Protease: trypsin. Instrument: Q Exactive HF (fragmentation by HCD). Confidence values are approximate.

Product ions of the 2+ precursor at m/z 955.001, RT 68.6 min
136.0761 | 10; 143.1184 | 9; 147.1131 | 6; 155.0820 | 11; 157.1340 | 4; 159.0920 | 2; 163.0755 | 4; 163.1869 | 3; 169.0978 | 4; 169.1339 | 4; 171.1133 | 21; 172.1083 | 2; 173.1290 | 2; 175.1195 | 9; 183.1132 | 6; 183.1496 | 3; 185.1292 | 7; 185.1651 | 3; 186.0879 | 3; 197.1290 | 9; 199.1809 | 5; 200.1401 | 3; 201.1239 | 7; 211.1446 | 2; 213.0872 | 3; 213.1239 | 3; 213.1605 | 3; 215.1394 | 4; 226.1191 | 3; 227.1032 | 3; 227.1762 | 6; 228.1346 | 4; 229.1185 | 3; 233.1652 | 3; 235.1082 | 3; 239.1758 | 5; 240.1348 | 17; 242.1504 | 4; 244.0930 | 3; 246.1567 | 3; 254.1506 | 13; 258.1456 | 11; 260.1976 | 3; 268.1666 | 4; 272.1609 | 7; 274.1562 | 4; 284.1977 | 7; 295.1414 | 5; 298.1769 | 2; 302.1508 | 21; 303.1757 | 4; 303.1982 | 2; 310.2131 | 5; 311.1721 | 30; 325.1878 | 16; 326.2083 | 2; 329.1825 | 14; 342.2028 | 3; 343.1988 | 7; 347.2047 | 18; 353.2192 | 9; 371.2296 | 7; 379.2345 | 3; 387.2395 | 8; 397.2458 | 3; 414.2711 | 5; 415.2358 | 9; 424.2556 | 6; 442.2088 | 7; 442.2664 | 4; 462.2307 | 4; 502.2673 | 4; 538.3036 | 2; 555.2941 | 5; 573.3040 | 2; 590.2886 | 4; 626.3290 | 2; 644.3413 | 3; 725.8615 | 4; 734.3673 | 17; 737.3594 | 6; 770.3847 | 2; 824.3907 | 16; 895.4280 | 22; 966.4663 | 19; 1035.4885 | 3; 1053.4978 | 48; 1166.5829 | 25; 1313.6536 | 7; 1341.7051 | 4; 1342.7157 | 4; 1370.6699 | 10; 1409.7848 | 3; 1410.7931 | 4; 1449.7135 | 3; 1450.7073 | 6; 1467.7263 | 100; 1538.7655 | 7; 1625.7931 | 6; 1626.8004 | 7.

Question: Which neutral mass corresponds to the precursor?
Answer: Computed: 1907.987 Da. Method: (m/z − 1.00728) × 2.

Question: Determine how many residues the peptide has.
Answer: Residue count: 19.

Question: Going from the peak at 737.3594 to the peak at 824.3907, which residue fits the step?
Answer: Subtraction gives 87.0313, which matches the residue mass of serine (S) (87.0320).

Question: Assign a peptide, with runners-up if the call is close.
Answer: VALSAPGFLSAASFQDTAR (confidence 0.99)

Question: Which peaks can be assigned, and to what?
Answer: 175.1195: y1 +R | 246.1567: y2 +A | 347.2047: y3 +T | 462.2307: y4 +D | 590.2886: y5 +Q | 737.3594: y6 +F | 824.3907: y7 +S | 895.4280: y8 +A | 966.4663: y9 +A | 1053.4978: y10 +S | 1166.5829: y11 +L | 1313.6536: y12 +F | 1370.6699: y13 +G | 1467.7263: y14 +P | 734.3673: y14 2+ | 1538.7655: y15 +A | 1625.7931: y16 +S | 171.1133: b2 +VA | 284.1977: b3 +L | 371.2296: b4 +S | 442.2664: b5 +A | 1035.4885: y10-H2O | 1449.7135: y14-H2O | 1450.7073: y14-NH3 | 353.2192: b4-H2O | 424.2556: b5-H2O | 143.1184: a2 | 414.2711: a5 | 155.0820: internal-PG | 157.1340: internal-AL-CO | 169.0978: internal-AP | 173.1290: internal-LS-CO | 183.1132: internal-LS-H2O | 185.1292: internal-AL | 201.1239: internal-LS | 226.1191: internal-APG | 235.1082: internal-SF | 244.0930: internal-QD | 254.1506: internal-ALS-H2O | 272.1609: internal-ALS | 302.1508: internal-PGF | 343.1988: internal-ALSA | 415.2358: internal-PGFL | 502.2673: internal-PGFLS | 573.3040: internal-PGFLSA | 1626.8004: y16 isotope

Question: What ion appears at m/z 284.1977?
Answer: At m/z 284.1977: b3, corresponding to the first 3 residues (VAL), charge 1+.